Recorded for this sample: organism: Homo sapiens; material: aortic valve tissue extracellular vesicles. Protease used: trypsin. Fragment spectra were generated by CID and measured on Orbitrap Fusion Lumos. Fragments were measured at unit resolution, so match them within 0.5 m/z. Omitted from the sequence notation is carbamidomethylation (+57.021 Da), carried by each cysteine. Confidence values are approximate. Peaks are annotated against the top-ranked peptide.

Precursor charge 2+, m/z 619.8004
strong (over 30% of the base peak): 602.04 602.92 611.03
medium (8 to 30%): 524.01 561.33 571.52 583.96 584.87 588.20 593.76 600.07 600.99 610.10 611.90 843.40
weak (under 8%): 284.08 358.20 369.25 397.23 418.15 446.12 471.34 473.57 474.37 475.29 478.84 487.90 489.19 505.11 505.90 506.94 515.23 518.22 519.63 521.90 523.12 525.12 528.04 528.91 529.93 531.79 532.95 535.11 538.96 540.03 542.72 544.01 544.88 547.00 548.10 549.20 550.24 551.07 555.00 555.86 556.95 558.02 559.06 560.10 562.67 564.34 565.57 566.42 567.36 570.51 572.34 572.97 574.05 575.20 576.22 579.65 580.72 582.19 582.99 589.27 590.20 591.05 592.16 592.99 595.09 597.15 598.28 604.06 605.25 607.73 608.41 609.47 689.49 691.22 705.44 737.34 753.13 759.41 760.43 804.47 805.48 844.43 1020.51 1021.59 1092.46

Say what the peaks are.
[(475.29, "y4+"), (588.20, "y5+ +L"), (689.49, "y6+ +T"), (804.47, "y7+ +D"), (1020.51, "y9+ +DT"), (550.24, "b5+"), (1092.46, "b10+"), (611.03, "parent-H2O++"), (589.27, "y5+ iso1"), (1021.59, "y9+ iso1")]

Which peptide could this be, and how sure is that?
- AM(ox)DTDTLTQVK - 0.99